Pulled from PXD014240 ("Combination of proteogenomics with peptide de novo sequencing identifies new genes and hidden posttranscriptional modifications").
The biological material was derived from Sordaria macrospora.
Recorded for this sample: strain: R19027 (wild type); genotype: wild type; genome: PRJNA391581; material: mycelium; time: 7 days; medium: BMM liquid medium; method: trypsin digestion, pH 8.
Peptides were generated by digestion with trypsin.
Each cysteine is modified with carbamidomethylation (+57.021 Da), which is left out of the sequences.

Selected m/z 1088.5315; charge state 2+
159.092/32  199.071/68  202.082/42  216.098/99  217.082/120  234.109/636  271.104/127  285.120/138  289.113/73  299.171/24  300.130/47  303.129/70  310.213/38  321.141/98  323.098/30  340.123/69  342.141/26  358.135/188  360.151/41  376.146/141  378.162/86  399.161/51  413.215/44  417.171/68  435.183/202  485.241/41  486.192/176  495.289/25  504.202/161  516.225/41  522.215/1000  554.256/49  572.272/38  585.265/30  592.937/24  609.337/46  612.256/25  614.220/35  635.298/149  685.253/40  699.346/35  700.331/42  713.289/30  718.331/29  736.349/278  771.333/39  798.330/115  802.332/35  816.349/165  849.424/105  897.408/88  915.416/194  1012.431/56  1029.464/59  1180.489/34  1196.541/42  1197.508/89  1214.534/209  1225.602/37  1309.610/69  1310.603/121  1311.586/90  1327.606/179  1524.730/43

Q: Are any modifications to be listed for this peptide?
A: Nope.

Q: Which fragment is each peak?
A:
  159.09 W immonium
  202.08 int. SGG
  216.10 y2-H2O
  217.08 y2-NH3
  234.11 y2
  289.11 int. SGGS
  299.17 int. GQI
  300.13 int. NGQ
  303.13 y3-H2O
  321.14 y3
  360.15 y4-H2O
  378.16 y4
  413.22 int. NGQI
  417.17 y5-H2O
  435.18 y5
  504.20 y6-H2O
  516.23 b5
  522.22 y6
  612.26 b7-H2O
  635.30 y7
  718.33 y8-H2O
  736.35 y8
  798.33 b8-H2O
  816.35 b8
  849.42 y9
  897.41 b9-H2O
  915.42 b9
  1012.43 b10-NH3
  1029.46 b10
  1196.54 b12-H2O
  1197.51 b12-NH3
  1214.53 b12
  1309.61 b13-H2O
  1310.60 b13-NH3
  1327.61 b13
  1524.73 b15-NH3

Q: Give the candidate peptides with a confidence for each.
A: LASEDGGWVNGQIITISGGSSQ [0.99]